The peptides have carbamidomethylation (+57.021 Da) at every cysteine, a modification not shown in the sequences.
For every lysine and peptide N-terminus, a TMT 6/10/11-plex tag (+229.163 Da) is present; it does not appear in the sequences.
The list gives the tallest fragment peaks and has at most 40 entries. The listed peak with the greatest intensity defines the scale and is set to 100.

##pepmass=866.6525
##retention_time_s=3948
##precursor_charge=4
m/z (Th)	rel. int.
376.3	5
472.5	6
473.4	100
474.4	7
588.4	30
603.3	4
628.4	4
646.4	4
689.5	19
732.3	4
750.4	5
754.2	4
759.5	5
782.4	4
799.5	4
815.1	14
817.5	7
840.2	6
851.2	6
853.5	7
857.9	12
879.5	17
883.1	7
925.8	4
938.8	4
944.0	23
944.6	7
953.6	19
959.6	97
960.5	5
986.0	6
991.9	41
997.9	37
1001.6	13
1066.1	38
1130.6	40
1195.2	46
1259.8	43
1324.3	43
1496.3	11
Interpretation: GPYVLGPADREDEEEDEEEEEQTDPK, probability 99%
PTMs: only the fixed ones | Calculated monoisotopic mass: 3462.5840 Da | Cleavages seen: 17 of 25 | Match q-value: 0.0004 | Protein: 1-phosphatidylinositol 4,5-bisphosphate phosphodiesterase beta-3 (PLCB3, Q01970) | Protein positions: 546-571 | Residues whose order the peaks leave open: G1-V4, G6-P7, A8-D12
Annotated peaks:
376.3 → y1
473.4 → y2
474.4 → y2 M+1
588.4 → y3
646.4 → b4
689.5 → y4
750.4 → b12 2+
759.5 → b5
815.1 → b13 2+
817.5 → y5
851.2 → y19 3+
879.5 → b14 2+
944.0 → b15 2+
1001.6 → b16 2+
1066.1 → b17 2+
1130.6 → b18 2+
1195.2 → b19 2+
1259.8 → b20 2+
1324.3 → b21 2+
1496.3 → b24 2+

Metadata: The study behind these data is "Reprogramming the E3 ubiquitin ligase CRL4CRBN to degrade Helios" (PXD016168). The sample is from Homo sapiens. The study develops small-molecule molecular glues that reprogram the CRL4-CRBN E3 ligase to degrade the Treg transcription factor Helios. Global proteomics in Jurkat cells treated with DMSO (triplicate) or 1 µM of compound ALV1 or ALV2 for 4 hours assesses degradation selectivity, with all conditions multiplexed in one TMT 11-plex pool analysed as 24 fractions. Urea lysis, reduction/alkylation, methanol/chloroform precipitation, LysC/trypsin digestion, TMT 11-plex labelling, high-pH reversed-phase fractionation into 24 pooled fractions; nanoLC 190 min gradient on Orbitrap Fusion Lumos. Sample details: run type: fraction series; strain: Jurkat; material: cells; health: T-cell acute lymphoblastic leukemia cell line; time: 4 hours; tmt channels: vehicle (DMSO) x3, ALV1 1 µM, ALV2 1 µM; fraction: 11. The protease here was trypsin. Fragmentation was carried out by CID, with Orbitrap Fusion Lumos as the instrument. Expect fragment mass errors of up to 0.5 m/z.